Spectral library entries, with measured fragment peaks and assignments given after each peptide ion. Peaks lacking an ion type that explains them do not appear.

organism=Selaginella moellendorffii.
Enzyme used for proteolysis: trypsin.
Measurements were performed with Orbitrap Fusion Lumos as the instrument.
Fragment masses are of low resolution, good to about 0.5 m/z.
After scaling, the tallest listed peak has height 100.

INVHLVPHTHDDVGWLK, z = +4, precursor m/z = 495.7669
    435.8|15.17 y11+++
    503.4|6.84 y4+
    552.3|30.46 y14+++
    623.4|100.00 y16+++ or b11-H2O++
    653.2|47.95 y11++
    690.3|10.73 b12++
Est. probability: 95%

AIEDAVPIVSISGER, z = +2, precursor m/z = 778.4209
    448.4|1.77 y4+
    500.4|5.90 b5+
    571.5|4.39 a6+
    581.5|3.92 b6-H2O+
    599.5|27.59 b6+
    600.4|5.45 b6+ iso1
    648.5|7.74 y6+
    649.6|1.37 y6+ iso1
    686.7|2.76 y13++
    747.6|4.75 y7+
    809.6|1.71 b8+
    908.7|5.44 b9+
    909.7|1.80 b9+ iso1
    957.8|100.00 y9+
    958.7|33.11 y9+ iso1
    995.7|2.21 b10+
    1056.8|8.32 y10+
    1057.8|3.20 y10+ iso1
Est. probability: 99%

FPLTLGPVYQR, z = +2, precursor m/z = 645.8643
    524.1|48.80 y9++
    572.6|43.85 y10++ or b5+
    636.8|84.28 parent-H2O++
    662.5|50.05 y5+
    663.5|19.29 y5+ iso1
    719.6|100.00 y6+
    720.5|33.84 y6+ iso1
    825.7|14.32 b8+
    832.7|46.53 y7+
    833.7|17.11 y7+ iso1
    933.7|46.39 y8+
    934.8|19.85 y8+ iso1
    1046.8|24.55 y9+
    1047.9|17.22 y9+ iso1
Est. probability: 99%